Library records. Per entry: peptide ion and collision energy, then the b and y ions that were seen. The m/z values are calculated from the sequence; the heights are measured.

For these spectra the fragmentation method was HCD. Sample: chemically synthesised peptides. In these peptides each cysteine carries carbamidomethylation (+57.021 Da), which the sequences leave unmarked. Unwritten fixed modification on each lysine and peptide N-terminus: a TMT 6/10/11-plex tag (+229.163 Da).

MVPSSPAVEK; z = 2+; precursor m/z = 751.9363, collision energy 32
pic 1142.662 / 12 "y9+"; pic 1127.597 / 6 "b9+"; pic 1043.593 / 90 "y8+"; pic 998.554 / 5 "b8+"; pic 946.541 / 6 "y7+"; pic 899.486 / 4 "b7+"; pic 859.509 / 8 "y6+"; pic 772.477 / 31 "y5+"; pic 731.396 / 13 "b5+"; pic 675.424 / 3 "y4+";
pic 644.364 / 6 "b4+"; pic 604.387 / 8 "y3+"; pic 571.835 / 4 "y9++"; pic 557.332 / 1 "b3+"; pic 522.300 / 4 "y8++"; pic 505.318 / 17 "y2+"; pic 460.279 / 100 "b2+"; pic 386.742 / 2 "y5++"; pic 376.276 / 23 "y1+"; pic 361.211 / 74 "b1+"

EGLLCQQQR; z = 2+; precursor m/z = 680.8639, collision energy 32
pic 1186.609 / 32 "b8+"; pic 1058.550 / 33 "b7+"; pic 1002.515 / 88 "y8+"; pic 945.493 / 13 "y7+"; pic 930.492 / 41 "b6+"; pic 832.409 / 34 "y6+"; pic 802.433 / 52 "b5+"; pic 719.325 / 31 "y5+"; pic 642.402 / 100 "b4+"; pic 559.295 / 14 "y4+";
pic 529.318 / 67 "b3+"; pic 431.236 / 10 "y3+"; pic 416.234 / 24 "b2+"; pic 359.213 / 62 "b1+"; pic 303.178 / 11 "y2+"; pic 175.119 / 59 "y1+"

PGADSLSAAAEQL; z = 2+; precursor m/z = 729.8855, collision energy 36
pic 1199.611 / 28 "b11+"; pic 1070.568 / 57 "b10+"; pic 999.531 / 100 "b9+"; pic 928.494 / 100 "b8+"; pic 857.457 / 74 "b7+"; pic 770.425 / 59 "b6+"; pic 657.341 / 89 "b5+"; pic 570.308 / 87 "b4+"; pic 455.282 / 22 "b3+"; pic 384.244 / 7 "b2+";
pic 260.160 / 28 "y2+"; pic 132.102 / 15 "y1+"

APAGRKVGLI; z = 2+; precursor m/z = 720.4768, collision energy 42
pic 1139.746 / 55 "y9+"; pic 1042.693 / 3 "y8+"; pic 971.656 / 6 "y7+"; pic 758.534 / 11 "y5+"; pic 682.420 / 12 "b5+"; pic 654.929 / 10 "b9++"; pic 598.387 / 12 "b8++"; pic 570.377 / 29 "y9++"; pic 569.877 / 5 "b7++"; pic 520.342 / 9 "b6++";
pic 469.297 / 8 "b3+"; pic 401.276 / 3 "y4+"; pic 398.260 / 5 "b2+"; pic 302.207 / 7 "y3+"; pic 301.207 / 100 "b1+"

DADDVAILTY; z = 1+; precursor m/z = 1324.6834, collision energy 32
pic 1143.609 / 10 "b9+"; pic 1042.562 / 27 "b8+"; pic 929.478 / 63 "b7+"; pic 816.394 / 100 "b6+"; pic 745.357 / 40 "b5+"; pic 646.288 / 66 "b4+"; pic 531.261 / 17 "b3+"; pic 416.234 / 3 "b2+"; pic 345.197 / 7 "b1+"

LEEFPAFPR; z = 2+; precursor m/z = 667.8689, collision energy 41
pic 1063.566 / 6 "b7+"; pic 992.484 / 19 "y8+"; pic 916.498 / 41 "b6+"; pic 863.441 / 20 "y7+"; pic 845.461 / 24 "b5+"; pic 748.408 / 100 "b4+"; pic 734.398 / 40 "y6+"; pic 601.339 / 97 "b3+"; pic 587.330 / 29 "y5+"; pic 490.277 / 4 "y4+";
pic 472.297 / 44 "b2+"; pic 419.240 / 11 "y3+"; pic 343.254 / 35 "b1+"; pic 272.172 / 40 "y2+"; pic 175.119 / 33 "y1+"

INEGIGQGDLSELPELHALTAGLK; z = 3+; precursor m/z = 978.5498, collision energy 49
pic 1442.732 / 5 "b12+"; pic 1313.690 / 3 "b11+"; pic 1226.658 / 3 "b10+"; pic 1113.574 / 38 "b9+"; pic 998.547 / 5 "b8+"; pic 941.525 / 14 "b7+"; pic 902.587 / 7 "y7+"; pic 831.550 / 8 "y6+"; pic 813.467 / 25 "b6+"; pic 756.445 / 51 "b5+";
pic 718.466 / 14 "y5+"; pic 643.361 / 100 "b4+"; pic 617.418 / 16 "y4+"; pic 586.340 / 45 "b3+"; pic 546.381 / 22 "y3+"; pic 489.360 / 10 "y2+"; pic 457.297 / 31 "b2+"; pic 376.276 / 48 "y1+"; pic 343.254 / 45 "b1+"

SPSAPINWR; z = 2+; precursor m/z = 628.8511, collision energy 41
pic 940.500 / 57 "y8+"; pic 896.504 / 16 "b7+"; pic 843.447 / 15 "y7+"; pic 782.461 / 13 "b6+"; pic 756.415 / 13 "y6+"; pic 685.378 / 28 "y5+"; pic 669.377 / 12 "b5+"; pic 588.325 / 3 "y4+"; pic 572.324 / 100 "b4+"; pic 501.287 / 26 "b3+";
pic 475.241 / 9 "y3+"; pic 361.198 / 15 "y2+"; pic 343.193 / 2 "y5++"; pic 317.202 / 56 "b1+"; pic 175.119 / 55 "y1+"

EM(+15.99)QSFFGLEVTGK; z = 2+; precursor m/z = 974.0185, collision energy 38
pic 1441.789 / 2 "y11+"; pic 1313.730 / 8 "y10+"; pic 1226.698 / 9 "y9+"; pic 1079.630 / 16 "y8+"; pic 1072.497 / 3 "b7+"; pic 1015.476 / 3 "b6+"; pic 932.561 / 30 "y7+"; pic 875.540 / 10 "y6+"; pic 868.407 / 6 "b5+"; pic 762.456 / 27 "y5+";
pic 721.339 / 8 "b4+"; pic 634.307 / 6 "b3+"; pic 633.413 / 42 "y4+"; pic 534.345 / 80 "y3+"; pic 506.248 / 11 "b2+"; pic 433.297 / 89 "y2+"; pic 376.276 / 52 "y1+"; pic 359.213 / 100 "b1+"

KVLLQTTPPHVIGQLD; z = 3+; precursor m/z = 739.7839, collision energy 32
pic 1242.819 / 9 "b7+"; pic 975.526 / 9 "y9+"; pic 922.082 / 2 "b13++"; pic 912.665 / 2 "b4+"; pic 893.571 / 2 "b12++"; pic 837.029 / 9 "b11++"; pic 799.581 / 2 "b3+"; pic 787.495 / 36 "b10++"; pic 781.420 / 2 "y7+"; pic 621.913 / 100 "b7++";
pic 571.389 / 27 "b6++"; pic 545.293 / 9 "y5+"; pic 520.865 / 32 "b5++"; pic 456.836 / 23 "b4++"; pic 400.294 / 27 "b3++"; pic 375.187 / 2 "y3+"; pic 343.752 / 9 "b2++"; pic 294.218 / 5 "b1++"; pic 247.129 / 9 "y2+"; pic 134.045 / 5 "y1+"

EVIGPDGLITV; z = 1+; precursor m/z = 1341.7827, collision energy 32
pic 1224.704 / 12 "b10+"; pic 1123.656 / 40 "b9+"; pic 1010.572 / 68 "b8+"; pic 897.488 / 37 "b7+"; pic 884.509 / 4 "y9+"; pic 840.466 / 86 "b6+"; pic 771.425 / 8 "y8+"; pic 725.440 / 2 "b5+"; pic 714.403 / 5 "y7+"; pic 628.387 / 52 "b4+";
pic 571.365 / 100 "b3+"; pic 458.281 / 94 "b2+"; pic 359.213 / 50 "b1+"

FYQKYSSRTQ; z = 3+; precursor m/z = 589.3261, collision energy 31
pic 810.451 / 10 "b9++"; pic 695.370 / 100 "y9++"; pic 681.877 / 49 "b7++"; pic 668.361 / 20 "b3+"; pic 638.361 / 60 "b6++"; pic 613.838 / 34 "y8++"; pic 594.845 / 71 "b5++"; pic 578.289 / 23 "y5+"; pic 549.809 / 12 "y7++"; pic 513.313 / 78 "b4++";
pic 491.257 / 8 "y4+"; pic 377.239 / 33 "b1+"; pic 248.124 / 31 "y2+"; pic 147.076 / 34 "y1+"

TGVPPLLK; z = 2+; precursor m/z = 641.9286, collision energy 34
pic 952.639 / 4 "y7+"; pic 907.581 / 3 "b7+"; pic 895.618 / 2 "y6+"; pic 796.549 / 89 "y5+"; pic 794.497 / 4 "b6+"; pic 699.497 / 19 "y4+"; pic 602.444 / 6 "y3+"; pic 584.361 / 3 "b4+"; pic 489.360 / 15 "y2+"; pic 487.308 / 100 "b3+";
pic 398.778 / 28 "y5++"; pic 388.239 / 46 "b2+"; pic 376.276 / 26 "y1+"; pic 350.252 / 6 "y4++"; pic 331.218 / 12 "b1+"

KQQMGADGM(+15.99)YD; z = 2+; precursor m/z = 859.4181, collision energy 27
pic 1217.671 / 2 "b7+"; pic 1102.644 / 3 "b6+"; pic 1031.607 / 1 "b5+"; pic 974.586 / 3 "b4+"; pic 875.291 / 1 "y8+"; pic 843.545 / 3 "b3+"; pic 792.899 / 24 "b10++"; pic 744.250 / 2 "y7+"; pic 715.487 / 2 "b2+"; pic 711.368 / 30 "b9++";
pic 637.850 / 8 "b8++"; pic 609.339 / 100 "b7++"; pic 587.428 / 4 "b1+"; pic 551.826 / 6 "b6++"; pic 516.307 / 2 "b5++"; pic 501.165 / 1 "y4+"; pic 444.144 / 1 "y3+"; pic 297.108 / 3 "y2+"